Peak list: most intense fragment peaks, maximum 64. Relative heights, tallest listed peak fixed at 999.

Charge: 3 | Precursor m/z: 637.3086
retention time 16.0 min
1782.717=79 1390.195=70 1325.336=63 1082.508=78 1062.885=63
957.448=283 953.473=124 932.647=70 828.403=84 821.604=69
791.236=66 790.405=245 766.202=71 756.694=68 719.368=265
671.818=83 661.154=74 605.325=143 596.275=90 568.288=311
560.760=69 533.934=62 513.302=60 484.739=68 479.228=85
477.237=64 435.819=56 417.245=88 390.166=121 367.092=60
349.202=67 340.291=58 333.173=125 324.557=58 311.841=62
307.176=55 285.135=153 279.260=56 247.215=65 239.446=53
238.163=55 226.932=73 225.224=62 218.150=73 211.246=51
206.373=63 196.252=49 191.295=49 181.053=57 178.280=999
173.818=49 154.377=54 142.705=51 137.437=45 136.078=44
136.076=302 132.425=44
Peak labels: y2+ +AK (218.15), y5+ +GAA (417.25), y7+ +ST (605.33), y8+ +N (719.37), y9+ +A (790.41), y10+ +Y (953.47), y10++ (477.24), y11+ +E (1082.51), y13++ +PY (671.82), b2+ +HF (285.14), b5+ +PSV (568.29), b6++ +P (333.17), b7+ +Y (828.40), b8+ +E (957.45), b8++ (479.23), b9++ +Y (560.76), b10++ +A (596.28), int. PYE (390.17), immonium Y (136.08)
Shortlist: {"HFPSVPYEYANSTGAAAK": "99%"}
Elemental formula: C87H124N22O27 | Error: +1.7 ppm | Explained intensity: 46% | Bond coverage: 10 of 17 | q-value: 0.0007 | From protein: Prephenate dehydratase (pheA, P21203) | Location: 120-137 | Taxon: Bacillus subtilis | Order taken from the database: H1-F2, P3-V5, S12-T13, G14-A16, A17-K18

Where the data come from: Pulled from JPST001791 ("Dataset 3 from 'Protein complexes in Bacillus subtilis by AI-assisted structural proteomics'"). The sample originates from Bacillus subtilis subsp. subtilis str. 168. The sample: strain: 168; material: cells, soluble proteome; treatment: in-cell crosslinking with DSSO; extract: crosslinked peptides enriched by cation exchange and size exclusion chromatography. Digestion of the proteins employed trypsin. Spectra were acquired on Orbitrap Fusion Lumos.